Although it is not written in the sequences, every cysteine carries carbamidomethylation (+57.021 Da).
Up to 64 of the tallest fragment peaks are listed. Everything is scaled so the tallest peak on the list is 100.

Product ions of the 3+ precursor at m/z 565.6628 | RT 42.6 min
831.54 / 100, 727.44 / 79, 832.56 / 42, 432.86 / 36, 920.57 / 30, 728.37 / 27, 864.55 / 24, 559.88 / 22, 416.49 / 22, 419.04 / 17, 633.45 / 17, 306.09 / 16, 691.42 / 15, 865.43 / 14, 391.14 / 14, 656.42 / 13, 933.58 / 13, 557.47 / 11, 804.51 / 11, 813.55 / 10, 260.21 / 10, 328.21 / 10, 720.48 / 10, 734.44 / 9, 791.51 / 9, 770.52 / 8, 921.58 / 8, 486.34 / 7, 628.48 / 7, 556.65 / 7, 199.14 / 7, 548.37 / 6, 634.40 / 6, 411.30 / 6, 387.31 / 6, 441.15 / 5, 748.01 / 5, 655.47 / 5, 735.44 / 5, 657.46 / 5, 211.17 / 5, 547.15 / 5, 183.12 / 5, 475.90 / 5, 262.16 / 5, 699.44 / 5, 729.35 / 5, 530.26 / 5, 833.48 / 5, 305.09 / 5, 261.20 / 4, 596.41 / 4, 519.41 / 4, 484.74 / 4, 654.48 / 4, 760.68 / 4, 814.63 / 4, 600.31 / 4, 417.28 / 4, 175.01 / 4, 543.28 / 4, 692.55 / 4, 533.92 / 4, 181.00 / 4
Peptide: RDVTAIAHPTFVVLR
Reliability: 0.99
Mods: none
Matched intensity: 59%
Bond coverage: 8 of 14
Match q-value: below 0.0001
Organism: Cutibacterium granulosum
Precursor neutral mass: 1693.967 Da
Fragment assignments: 387.31: y3 | 486.34: y4 | 633.45: y5 | 734.44: y6 | 831.54: y7 | 416.49: y7^2+ | 484.74: y8^2+ | 543.28: b5 | 656.42: b6 | 727.44: b7 | 864.55: b8 | 432.86: b8^2+ | 813.55: y7-18 | 559.88: prec-18^3+ | 634.40: y5 isotope | 657.46: b6 isotope | 728.37: b7 isotope | 735.44: y6 isotope | 814.63: y7-18 isotope | 832.56: y7 isotope | 865.43: b8 isotope

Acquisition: Species sampled: Cutibacterium granulosum DSM 20700. The peptides result from digestion with trypsin. Spectra were acquired by CID fragmentation; the instrument was Orbitrap Fusion Lumos. Fragments were measured at unit resolution, so match them within 0.5 m/z.